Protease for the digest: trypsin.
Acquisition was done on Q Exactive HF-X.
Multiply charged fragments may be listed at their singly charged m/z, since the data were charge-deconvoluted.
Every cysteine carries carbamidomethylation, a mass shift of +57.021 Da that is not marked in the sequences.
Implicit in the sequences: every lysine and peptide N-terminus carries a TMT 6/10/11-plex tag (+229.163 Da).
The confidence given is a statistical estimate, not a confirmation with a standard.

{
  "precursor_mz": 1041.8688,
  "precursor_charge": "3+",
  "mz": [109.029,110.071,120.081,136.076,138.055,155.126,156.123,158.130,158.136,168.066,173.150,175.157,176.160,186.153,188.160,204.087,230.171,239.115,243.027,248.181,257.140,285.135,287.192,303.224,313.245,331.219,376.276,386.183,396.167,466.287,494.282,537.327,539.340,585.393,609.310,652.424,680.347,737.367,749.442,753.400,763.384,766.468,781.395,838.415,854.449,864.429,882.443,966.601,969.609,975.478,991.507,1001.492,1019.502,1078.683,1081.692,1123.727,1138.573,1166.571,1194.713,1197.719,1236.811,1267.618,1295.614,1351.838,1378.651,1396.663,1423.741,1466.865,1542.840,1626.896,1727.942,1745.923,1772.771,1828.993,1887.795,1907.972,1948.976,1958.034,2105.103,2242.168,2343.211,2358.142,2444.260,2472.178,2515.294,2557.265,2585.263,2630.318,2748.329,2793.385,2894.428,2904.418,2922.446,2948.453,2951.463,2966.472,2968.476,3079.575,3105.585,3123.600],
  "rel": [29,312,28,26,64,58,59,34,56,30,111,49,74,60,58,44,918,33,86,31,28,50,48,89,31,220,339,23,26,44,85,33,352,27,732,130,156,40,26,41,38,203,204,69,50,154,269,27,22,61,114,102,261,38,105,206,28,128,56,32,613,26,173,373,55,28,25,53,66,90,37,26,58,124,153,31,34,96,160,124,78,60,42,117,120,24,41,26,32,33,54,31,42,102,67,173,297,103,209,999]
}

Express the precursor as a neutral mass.
3122.585 Da; that is (m/z − 1.00728) times 3.

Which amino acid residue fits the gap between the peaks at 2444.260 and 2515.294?
The residue mass of alanine (A) is 71.037, which matches the gap of 71.034.

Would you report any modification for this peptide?
None to report.

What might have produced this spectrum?
1. TYDATTHFETTCDDIKNIYK, probability 0.99

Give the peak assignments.
p+ 3123.600, tag ion 230.171, b3+ 609.310, y6+ 1236.811, y7+ 1351.838, y2+ 539.340, y1+ 376.276, immonium H 110.071, b6+ 882.443, b7+ 1019.502, b1+ 331.219, y5+ 1123.727, b5+ 781.395, y4+ 766.468, b9+ 1295.614, y13+ 2105.103, b4+ 680.347, b6-H2O+ 864.429, b14+ 1887.795, y3+ 652.424, b8+ 1166.571, y14+ 2242.168, y11+ 1828.993, y17+ 2515.294, b17+ 2472.178, a7+ 991.507, b7-H2O+ 1001.492, y12+ 1958.034, y9+ 1626.896, a1+ 303.224, b2+ 494.282, y15+ 2343.211, b16+ 2358.142, b13+ 1772.771, b10-H2O+ 1378.651, y8+ 1466.865, int. HF 285.135, a6+ 854.449, a2+ 466.287, y16+ 2444.260, a5+ 753.400, b18+ 2585.263, b5-H2O+ 763.384, y10+ 1727.942, int. TH 239.115, y19+ 2793.385, b19+ 2748.329, b10+ 1396.663, a8+ 1138.573, immonium F 120.081, int. HF-CO 257.140, int. IKN 585.393, immonium Y 136.076, y18+ 2630.318, y4-NH3+ 749.442, a9+ 1267.618, a18+ 2557.265, int. THF 386.183